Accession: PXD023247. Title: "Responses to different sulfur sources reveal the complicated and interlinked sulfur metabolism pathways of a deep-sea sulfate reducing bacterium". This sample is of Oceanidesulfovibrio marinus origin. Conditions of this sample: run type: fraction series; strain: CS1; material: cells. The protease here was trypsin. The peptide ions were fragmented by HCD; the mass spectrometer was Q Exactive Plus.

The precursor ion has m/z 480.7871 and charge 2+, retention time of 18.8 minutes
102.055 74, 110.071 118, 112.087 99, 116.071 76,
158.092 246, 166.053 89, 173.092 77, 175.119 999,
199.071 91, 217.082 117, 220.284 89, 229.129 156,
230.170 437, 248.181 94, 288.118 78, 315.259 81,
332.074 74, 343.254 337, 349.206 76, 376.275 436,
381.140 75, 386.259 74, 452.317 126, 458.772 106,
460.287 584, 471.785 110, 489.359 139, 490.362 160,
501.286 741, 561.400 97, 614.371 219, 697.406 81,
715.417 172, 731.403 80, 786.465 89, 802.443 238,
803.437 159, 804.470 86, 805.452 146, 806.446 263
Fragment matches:
112.09,immonium R-NH3
158.09,y1-NH3+
173.09,TA internal
175.12,y1+
229.13,y2-NH3+
230.17,whole tag
386.26,b2+
460.29,y4+
471.79,parent-H2O++
501.29,b3+
614.37,b4+
697.41,b5-H2O+
715.42,b5+
Putative peptide: [+229.1629]-GVDITAR
Confidence: very strong, 98%
Formula: C38[13C]4H74N11[15N]O13
Theoretical neutral mass: 959.5603 Da
Share of listed intensity explained: 53%
Cleavages seen: 5 of 6
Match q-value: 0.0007
Precursor neutral mass: 959.560 Da
Stretches of unproven order: G1-V2